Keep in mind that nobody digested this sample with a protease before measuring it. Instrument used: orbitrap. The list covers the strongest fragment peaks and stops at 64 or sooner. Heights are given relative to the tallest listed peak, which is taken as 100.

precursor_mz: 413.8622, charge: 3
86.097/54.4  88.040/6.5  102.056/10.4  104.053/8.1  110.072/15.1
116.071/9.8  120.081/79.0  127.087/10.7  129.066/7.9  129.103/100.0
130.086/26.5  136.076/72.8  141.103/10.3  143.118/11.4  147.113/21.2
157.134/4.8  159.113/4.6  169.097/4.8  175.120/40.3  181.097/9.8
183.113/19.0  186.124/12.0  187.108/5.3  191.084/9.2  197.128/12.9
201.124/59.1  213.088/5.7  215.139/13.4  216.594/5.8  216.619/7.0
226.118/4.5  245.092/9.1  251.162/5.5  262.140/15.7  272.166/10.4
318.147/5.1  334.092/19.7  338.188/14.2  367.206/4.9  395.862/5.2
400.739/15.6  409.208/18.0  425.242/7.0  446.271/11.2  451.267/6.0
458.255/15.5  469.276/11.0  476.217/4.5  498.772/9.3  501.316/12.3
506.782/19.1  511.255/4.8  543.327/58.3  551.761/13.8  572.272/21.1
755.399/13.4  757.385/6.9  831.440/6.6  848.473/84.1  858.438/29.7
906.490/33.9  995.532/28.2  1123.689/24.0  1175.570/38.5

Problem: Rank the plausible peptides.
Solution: M[Oxidation]AYTGKYFDK (99%)

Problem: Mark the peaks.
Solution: {"D immonium": 88.04, "M immonium": 104.05, "F immonium": 120.08, "y1-H2O": 129.10, "y1-NH3": 130.09, "Y immonium": 136.08, "y1": 147.11, "a2": 191.08, "y2": 262.14, "b3-CH4SO": 318.15, "y3": 409.21, "b5-CH4SO": 476.22, "y8++": 511.26, "y4": 572.27, "y6": 757.39, "y7": 858.44}

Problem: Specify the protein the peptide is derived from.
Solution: Transketolase (TKT, P29401), residues 135 to 144.

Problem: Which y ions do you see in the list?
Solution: y1, y2, y3, y4, y6, y7 and y8.

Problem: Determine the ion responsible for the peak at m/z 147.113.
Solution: The peak at m/z 147.113 is assigned to y1, which represents the last residue (K), charge 1+.

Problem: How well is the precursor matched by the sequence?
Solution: +0.5 ppm, based on a calculated m/z of 413.8620.